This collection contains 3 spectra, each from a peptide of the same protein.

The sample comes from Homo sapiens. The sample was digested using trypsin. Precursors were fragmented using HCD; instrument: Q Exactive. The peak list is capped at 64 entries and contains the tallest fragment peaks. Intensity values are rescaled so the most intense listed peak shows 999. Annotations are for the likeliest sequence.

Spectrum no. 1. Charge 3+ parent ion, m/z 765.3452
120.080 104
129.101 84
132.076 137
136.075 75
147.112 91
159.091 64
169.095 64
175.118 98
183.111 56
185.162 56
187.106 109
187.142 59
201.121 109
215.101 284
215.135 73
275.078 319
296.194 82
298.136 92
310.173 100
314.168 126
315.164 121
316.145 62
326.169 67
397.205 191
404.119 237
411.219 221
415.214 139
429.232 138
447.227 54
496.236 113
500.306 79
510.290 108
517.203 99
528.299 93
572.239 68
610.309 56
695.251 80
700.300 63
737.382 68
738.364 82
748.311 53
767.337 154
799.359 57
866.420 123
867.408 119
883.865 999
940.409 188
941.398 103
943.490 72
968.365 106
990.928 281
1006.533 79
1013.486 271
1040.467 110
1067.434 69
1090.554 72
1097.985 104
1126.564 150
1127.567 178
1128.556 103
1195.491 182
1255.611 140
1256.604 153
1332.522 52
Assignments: 175.118 = y(1), 695.251 = y(6), 968.365 = y(9), 1067.434 = y(10), 1195.491 = y(12), 748.311 = y(14) 2+, 883.865 = y(17) 2+, 940.409 = y(18) 2+, 990.928 = y(19) 2+, 1040.467 = y(20) 2+, 1097.985 = y(21) 2+, 215.101 = b(2), 314.168 = b(3), 415.214 = b(4), 528.299 = b(5), 397.205 = b(4)-H2O, 510.290 = b(5)-H2O, 187.106 = a(2), 500.306 = a(5), 183.111 = int. VT-H2O, 187.142 = int. TL-CO, 201.121 = int. VT, 215.135 = int. TL, 275.078 = int. CGN, 429.232 = int. DVTL, 572.239 = int. PSSYH, 136.075 = imm. Y
Possible identities:
* VDVTLPSSYHGAVCGLCGNMDR | 99%

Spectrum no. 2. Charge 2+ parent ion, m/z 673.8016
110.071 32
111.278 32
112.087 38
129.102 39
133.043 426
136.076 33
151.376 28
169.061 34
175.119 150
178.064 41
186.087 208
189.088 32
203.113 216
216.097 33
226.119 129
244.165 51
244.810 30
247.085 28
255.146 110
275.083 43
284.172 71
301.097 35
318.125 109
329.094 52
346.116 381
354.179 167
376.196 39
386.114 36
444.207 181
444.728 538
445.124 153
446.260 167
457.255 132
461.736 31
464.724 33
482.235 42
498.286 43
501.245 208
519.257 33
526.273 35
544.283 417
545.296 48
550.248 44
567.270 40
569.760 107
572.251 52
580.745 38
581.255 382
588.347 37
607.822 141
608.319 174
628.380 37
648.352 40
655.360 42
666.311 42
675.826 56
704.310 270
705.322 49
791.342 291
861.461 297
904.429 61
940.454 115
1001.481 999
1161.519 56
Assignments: 175.119 = y(1), 376.196 = y(3), 544.283 = y(5), 704.310 = y(6), 791.342 = y(7), 904.429 = y(8), 1001.481 = y(9), 501.245 = y(9) 2+, 1161.519 = y(10), 581.255 = y(10) 2+, 186.087 = b(2), 346.116 = b(3), 526.273 = y(5)-H2O, 444.207 = y(8)-NH3 2+, 572.251 = y(10)-H2O 2+, 169.061 = b(2)-NH3, 329.094 = b(3)-NH3, 318.125 = a(3), 247.085 = int. NC(+57.02)-CO, 275.083 = int. NC(+57.02), 112.087 = imm. R-NH3, 133.043 = imm. C(cam)
Possible identities:
* ANC(+57.02)PLSC(+57.02)PANSR | 99%

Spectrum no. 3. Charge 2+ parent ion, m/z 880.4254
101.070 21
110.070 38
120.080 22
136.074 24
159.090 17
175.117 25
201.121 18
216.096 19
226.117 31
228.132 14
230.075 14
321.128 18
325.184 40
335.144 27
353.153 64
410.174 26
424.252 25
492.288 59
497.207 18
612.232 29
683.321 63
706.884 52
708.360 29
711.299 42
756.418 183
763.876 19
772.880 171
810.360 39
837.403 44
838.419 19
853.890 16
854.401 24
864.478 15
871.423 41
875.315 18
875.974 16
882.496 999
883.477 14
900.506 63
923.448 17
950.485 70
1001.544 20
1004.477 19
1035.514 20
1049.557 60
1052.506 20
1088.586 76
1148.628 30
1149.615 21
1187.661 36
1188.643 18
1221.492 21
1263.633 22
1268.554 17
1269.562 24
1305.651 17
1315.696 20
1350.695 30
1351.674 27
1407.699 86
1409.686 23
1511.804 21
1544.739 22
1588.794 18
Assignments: 175.117 = y(1), 492.288 = y(4), 708.360 = y(6), 837.403 = y(7), 950.485 = y(8), 1049.557 = y(9), 1148.628 = y(10), 1407.699 = y(13), 772.880 = y(14) 2+, 216.096 = b(2), 353.153 = b(3), 410.174 = b(4), 497.207 = b(5), 612.232 = b(6), 711.299 = b(7), 810.360 = b(8), 923.448 = b(9), 1268.554 = b(12), 763.876 = y(14)-H2O 2+, 335.144 = b(3)-H2O, 871.423 = p-H2O 2+, 101.070 = imm. Q, 110.070 = imm. H, 120.080 = imm. F, 1269.562 = b(12) isotope
Possible identities:
* SQHGSDVVIETDFGLR | 99%

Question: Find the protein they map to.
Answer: IgGFc-binding protein (FCGBP, Q9Y6R7).